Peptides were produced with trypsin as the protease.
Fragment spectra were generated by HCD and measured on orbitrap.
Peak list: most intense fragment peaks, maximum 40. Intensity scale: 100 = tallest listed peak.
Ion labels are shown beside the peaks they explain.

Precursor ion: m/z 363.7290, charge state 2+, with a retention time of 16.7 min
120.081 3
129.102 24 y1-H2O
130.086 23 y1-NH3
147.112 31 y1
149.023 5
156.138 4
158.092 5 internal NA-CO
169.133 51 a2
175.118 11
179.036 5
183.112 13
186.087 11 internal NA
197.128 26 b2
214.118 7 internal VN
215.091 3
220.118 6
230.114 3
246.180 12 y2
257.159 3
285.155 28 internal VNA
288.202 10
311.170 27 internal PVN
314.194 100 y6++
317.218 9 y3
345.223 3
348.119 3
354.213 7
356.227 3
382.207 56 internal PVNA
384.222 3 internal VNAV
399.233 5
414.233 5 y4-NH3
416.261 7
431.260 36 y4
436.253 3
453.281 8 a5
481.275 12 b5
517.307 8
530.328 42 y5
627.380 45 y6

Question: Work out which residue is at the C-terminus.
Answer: K, lysine.

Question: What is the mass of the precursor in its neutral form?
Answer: 725.443 Da [(m/z − 1.00728) × 2].

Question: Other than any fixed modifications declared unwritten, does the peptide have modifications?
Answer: The answer is no.

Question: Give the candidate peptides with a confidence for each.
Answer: VPVNAVK (0.99)

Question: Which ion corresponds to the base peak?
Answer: Assignment for m/z 314.194: y6++, i.e. the last 6 residues (PVNAVK), charge 2+.

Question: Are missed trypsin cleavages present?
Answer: None present.